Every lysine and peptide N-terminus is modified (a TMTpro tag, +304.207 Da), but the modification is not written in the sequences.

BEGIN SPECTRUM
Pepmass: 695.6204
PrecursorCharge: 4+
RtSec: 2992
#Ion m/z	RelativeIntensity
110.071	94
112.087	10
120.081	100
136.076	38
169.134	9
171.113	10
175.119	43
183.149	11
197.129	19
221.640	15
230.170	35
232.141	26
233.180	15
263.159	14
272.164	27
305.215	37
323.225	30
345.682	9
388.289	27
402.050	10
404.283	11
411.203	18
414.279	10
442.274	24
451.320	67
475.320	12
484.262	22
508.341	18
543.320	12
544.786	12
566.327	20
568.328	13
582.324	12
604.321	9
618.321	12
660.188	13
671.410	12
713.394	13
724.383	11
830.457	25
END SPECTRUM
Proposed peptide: HTM(+15.99)MFSATFPKEIQM(+15.99)LAR
Reliability: medium, 75%
Not ruled out: HTMM(+15.99)FSATFPKEIQM(+15.99)LAR [very low, 15%]; none of these [very low, 10%]
These differ only in where the modification sits.
Measured neutral mass: 2778.452 Da
Explained peaks (best match): 110.07 imm(H); 112.09 imm(R-NH3); 120.08 imm(F); 175.12 y1; 221.64 b1^2; 263.16 b2-H2O^2; 272.16 b2^2; 305.22 cleaved tag; 345.68 b3^2; 411.20 b4^2; 414.28 a1; 442.27 b1; 543.32 b2

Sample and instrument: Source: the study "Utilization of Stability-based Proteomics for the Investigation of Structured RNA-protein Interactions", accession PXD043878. Taxon: Homo sapiens. The sample: strain: LNCaP; material: nuclear lysate. The proteins were cleaved with trypsin. Tandem mass spectra were obtained on Orbitrap Exploris 480 by means of HCD fragmentation.